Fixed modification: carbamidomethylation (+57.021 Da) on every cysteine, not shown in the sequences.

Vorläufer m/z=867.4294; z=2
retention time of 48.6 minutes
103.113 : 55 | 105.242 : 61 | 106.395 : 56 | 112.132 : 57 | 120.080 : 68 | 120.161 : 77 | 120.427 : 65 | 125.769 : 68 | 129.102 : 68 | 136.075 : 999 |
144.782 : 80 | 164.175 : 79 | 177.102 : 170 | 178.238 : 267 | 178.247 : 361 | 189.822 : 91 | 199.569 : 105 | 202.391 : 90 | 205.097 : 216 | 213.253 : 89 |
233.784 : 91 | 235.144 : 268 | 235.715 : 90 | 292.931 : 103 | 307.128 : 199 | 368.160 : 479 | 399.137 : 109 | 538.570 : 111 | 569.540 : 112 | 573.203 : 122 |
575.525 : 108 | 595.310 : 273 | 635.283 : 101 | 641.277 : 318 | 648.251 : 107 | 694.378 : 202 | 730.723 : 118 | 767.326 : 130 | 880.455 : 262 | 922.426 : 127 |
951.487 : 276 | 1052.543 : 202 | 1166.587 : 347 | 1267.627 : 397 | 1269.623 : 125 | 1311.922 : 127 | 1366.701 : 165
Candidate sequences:
* GFYVTNTAWVYDAVK (confidence 99%)
Modified residues: none | Error: -1.1 ppm | Matched intensity: 50%
Labelled peaks: 120.080 is imm F | 129.102 is y1-H2O | 136.075 is imm Y | 177.102 is a2 | 205.097 is b2 | 368.160 is b3 | 595.310 is y5 | 694.378 is y6 | 880.455 is y7 | 951.487 is y8 | 1052.543 is y9 | 1166.587 is y10 | 1267.627 is y11 | 1366.701 is y12

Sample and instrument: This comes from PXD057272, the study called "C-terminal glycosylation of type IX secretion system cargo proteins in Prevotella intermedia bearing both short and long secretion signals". Organism(s): Prevotella intermedia ATCC 25611 = DSM 20706. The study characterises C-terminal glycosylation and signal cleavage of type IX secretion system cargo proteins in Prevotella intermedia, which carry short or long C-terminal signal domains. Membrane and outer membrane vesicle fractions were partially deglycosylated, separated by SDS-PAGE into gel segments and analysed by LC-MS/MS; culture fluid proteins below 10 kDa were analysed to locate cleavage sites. Conditions of this sample: strain: ATCC 25611; medium: brain-heart infusion and tryptic soy broth with hemin, vitamin K and cysteine; time: 24 h growth. Protease for the digest: trypsin. Data were collected with HCD fragmentation on Orbitrap Fusion Lumos.